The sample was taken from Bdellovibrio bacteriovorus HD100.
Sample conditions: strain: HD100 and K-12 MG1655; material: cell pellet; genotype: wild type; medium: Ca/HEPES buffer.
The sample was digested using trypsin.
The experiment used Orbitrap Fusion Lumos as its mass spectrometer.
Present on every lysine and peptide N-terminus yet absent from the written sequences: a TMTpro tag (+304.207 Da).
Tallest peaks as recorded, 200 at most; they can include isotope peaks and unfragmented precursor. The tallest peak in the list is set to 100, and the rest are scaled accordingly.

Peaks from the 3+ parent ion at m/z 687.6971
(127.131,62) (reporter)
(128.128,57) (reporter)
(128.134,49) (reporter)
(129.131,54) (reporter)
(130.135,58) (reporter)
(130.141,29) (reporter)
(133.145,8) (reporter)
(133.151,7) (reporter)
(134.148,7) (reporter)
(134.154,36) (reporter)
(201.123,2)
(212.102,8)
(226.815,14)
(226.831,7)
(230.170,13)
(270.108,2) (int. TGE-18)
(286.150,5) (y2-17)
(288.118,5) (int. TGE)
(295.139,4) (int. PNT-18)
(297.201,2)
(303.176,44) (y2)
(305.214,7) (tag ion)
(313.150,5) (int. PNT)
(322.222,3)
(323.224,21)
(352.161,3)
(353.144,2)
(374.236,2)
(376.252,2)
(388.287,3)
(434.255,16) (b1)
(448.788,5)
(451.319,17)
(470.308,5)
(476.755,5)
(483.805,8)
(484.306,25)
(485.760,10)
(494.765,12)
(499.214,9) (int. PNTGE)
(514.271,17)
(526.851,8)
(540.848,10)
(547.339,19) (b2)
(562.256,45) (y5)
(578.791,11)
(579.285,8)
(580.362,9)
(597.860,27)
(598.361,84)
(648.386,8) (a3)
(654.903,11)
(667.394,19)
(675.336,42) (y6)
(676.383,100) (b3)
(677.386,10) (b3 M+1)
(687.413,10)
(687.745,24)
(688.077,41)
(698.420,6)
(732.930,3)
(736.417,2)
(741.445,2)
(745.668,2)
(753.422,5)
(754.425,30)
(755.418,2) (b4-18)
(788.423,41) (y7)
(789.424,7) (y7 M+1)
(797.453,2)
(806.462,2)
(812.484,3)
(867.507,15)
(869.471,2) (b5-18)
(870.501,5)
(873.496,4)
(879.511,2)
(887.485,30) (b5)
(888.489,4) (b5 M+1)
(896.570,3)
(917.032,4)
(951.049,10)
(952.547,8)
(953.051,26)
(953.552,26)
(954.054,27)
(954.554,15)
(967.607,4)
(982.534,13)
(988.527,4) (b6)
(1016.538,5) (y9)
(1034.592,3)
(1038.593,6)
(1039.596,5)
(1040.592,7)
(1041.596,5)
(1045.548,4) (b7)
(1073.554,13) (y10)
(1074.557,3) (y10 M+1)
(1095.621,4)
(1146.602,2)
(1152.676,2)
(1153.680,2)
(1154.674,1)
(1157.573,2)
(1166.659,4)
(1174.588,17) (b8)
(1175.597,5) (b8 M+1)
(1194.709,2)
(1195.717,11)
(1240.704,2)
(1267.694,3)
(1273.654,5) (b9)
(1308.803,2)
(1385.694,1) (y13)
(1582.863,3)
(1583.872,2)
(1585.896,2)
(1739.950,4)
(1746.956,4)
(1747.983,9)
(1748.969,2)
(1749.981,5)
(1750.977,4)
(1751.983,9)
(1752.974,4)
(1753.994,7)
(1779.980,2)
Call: EIEPNTGEVIIGSDQR, probability 0.99
PTMs: only the fixed ones; Chemical formula: C81[13C]7H146N22[15N]2O32; Theoretical neutral mass: 2060.0711 Da; Precursor mass error: -0.8 ppm; Intensity explained: 51%; Protein match: Probable ATP-binding protein YbiT (Bd3637, Q6MHB3); Location: 72-87; Taxon: Bdellovibrio bacteriovorus; Measured neutral mass: 2060.069 Da